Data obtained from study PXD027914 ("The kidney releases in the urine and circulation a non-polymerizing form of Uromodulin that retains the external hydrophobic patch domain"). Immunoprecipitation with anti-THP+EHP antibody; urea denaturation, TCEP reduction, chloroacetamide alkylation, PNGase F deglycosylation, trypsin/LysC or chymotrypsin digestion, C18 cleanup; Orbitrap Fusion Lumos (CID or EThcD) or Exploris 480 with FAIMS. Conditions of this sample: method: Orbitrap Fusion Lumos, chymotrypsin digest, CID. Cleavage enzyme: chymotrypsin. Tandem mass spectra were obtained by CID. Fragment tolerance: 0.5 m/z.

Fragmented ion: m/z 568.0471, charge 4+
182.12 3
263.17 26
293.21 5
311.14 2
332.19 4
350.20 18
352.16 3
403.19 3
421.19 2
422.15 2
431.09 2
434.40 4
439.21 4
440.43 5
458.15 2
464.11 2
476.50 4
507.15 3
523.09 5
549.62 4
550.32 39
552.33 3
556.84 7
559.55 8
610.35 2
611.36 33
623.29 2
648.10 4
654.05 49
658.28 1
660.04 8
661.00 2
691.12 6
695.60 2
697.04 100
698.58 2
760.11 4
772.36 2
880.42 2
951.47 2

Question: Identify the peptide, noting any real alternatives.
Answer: SRKNPKFMETVAEKALQEY (confidence 0.99)

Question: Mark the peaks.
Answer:
mz,ion
182.12,y1
293.21,y2-18
311.14,y2
421.19,y3-18
439.21,y3
476.50,y8^2+
552.33,y4
559.55,b9^2+
611.36,b16^3+
623.29,y5
654.05,b17^3+
660.04,b11^2+
695.60,b12^2+
697.04,b18^3+
760.11,b13^2+
951.47,y8

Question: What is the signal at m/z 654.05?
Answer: The ion at m/z 654.05 is b17^3+, corresponding to the first 17 residues (SRKNPKFMETVAEKALQ), charge 3+.

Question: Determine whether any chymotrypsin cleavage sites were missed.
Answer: After F7 and L16; 2 in total.